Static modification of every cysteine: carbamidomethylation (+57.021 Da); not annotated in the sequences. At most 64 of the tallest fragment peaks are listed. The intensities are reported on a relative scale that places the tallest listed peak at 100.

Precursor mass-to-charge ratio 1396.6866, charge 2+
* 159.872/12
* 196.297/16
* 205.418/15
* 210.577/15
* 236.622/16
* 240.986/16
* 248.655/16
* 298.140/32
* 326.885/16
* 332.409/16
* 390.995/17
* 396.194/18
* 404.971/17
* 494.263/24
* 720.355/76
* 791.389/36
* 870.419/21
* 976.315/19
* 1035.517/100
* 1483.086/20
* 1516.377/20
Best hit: DSITEDKVWWGNVNIPFAPEAFEK, low, 60%; other, low, 40%
Observed mass: 2791.359 Da
Labelled peaks:
298.140	b3-H2O
494.263	y4
720.355	y6
791.389	y7
870.419	b8-H2O
1035.517	y9

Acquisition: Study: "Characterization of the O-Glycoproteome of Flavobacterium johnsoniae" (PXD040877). Material from Flavobacterium johnsoniae UW101 was analysed. Experimental condition: strain: UW101; extract: SDS-PAGE gel bands, trypsin digest. Digested with trypsin. Measured on Orbitrap Fusion Lumos.